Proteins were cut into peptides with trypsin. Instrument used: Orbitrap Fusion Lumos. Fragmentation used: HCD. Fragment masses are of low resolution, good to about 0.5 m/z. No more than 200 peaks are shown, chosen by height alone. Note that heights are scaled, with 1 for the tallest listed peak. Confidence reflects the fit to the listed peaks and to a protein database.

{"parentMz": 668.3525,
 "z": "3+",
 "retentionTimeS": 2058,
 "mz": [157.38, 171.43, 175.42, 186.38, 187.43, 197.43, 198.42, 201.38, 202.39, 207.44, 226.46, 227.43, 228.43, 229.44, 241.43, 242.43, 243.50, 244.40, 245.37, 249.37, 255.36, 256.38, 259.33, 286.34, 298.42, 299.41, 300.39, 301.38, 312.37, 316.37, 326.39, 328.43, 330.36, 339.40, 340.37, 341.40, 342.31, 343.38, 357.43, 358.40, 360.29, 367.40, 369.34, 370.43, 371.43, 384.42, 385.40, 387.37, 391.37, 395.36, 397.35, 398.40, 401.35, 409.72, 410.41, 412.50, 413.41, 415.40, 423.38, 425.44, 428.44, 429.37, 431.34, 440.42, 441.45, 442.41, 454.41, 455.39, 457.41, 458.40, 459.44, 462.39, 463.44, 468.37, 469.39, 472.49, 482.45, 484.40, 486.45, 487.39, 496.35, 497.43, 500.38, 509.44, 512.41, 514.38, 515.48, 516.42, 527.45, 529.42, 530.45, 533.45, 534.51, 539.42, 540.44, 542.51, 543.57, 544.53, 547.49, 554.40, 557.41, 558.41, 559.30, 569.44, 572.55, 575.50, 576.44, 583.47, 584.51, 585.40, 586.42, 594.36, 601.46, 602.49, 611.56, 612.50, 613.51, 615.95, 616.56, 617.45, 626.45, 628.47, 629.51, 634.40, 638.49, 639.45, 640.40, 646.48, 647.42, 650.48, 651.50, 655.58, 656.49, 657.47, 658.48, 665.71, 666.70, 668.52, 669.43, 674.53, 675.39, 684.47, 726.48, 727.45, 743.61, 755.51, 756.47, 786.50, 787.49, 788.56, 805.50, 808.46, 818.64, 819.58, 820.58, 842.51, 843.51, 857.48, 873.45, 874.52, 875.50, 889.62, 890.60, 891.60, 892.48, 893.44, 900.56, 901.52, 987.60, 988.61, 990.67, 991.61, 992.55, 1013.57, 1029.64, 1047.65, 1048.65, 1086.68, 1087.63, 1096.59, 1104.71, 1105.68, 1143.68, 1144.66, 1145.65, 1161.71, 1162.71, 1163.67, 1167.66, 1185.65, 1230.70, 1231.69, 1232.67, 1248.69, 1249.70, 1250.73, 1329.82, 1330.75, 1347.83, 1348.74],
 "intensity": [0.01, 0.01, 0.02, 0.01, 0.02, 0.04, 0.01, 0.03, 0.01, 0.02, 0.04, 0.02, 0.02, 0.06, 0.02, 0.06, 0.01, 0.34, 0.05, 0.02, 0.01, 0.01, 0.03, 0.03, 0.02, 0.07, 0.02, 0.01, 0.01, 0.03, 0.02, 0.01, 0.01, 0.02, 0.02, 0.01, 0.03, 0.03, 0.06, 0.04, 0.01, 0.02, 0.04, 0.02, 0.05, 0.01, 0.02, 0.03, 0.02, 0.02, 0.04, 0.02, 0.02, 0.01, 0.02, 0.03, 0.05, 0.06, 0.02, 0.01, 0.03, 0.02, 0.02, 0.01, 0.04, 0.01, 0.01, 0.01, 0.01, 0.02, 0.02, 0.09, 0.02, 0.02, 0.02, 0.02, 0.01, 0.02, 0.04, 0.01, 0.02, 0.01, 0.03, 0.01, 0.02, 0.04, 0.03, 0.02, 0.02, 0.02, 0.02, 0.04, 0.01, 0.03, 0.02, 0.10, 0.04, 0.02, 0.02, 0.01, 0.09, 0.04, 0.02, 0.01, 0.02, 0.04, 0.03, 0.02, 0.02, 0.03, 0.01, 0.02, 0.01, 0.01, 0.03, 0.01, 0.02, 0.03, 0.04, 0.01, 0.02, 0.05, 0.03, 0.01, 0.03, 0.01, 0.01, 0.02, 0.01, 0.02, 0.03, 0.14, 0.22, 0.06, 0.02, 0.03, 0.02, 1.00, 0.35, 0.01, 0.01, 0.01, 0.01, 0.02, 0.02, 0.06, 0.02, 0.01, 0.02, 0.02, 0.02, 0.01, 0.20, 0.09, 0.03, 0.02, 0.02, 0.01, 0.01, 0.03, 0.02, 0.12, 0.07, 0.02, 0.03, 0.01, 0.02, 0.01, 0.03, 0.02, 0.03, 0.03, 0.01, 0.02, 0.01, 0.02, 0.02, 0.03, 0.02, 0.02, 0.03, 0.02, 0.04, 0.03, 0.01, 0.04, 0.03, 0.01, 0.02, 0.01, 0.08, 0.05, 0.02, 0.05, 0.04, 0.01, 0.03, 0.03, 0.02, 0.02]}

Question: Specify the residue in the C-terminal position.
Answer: Lysine (K).

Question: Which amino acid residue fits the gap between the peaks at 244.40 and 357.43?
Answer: The step is 113.03; leucine or isoleucine (L/I) has residue mass 113.08 and matches it.

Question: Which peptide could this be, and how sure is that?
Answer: AAVEEGVVSGGGTAYINAIPK [confident, 99%]

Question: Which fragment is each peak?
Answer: 244.40 [y2] | 357.43 [y3] | 428.44 [y4] | 542.51 [y5] | 655.58 [y6] | 818.64 [y7] | 889.62 [y8] | 990.67 [y9] | 1047.65 [y10] | 1104.71 [y11] | 1161.71 [y12] | 1248.69 [y13] | 1347.83 [y14] | 242.43 [b3] | 371.43 [b4] | 500.38 [b5] | 557.41 [b6] | 656.49 [b7] | 755.51 [b8] | 842.51 [b9] | 1013.57 [b12] | 1185.65 [b14] | 1348.74 [b15] | 539.42 [b6-18] | 441.45 [b10-18(2+)] | 628.47 [a7] | 543.57 [y5 M+1] | 558.41 [b6 M+1] | 657.47 [b7 M+1] | 756.47 [b8 M+1] | 819.58 [y7 M+1] | 890.60 [y8 M+1] | 1048.65 [y10 M+1] | 1105.68 [y11 M+1] | 1162.71 [y12 M+1] | 1249.70 [y13 M+1]

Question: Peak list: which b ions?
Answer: b3, b4, b5, b6, b7, b8, b9, b12, b14 and b15.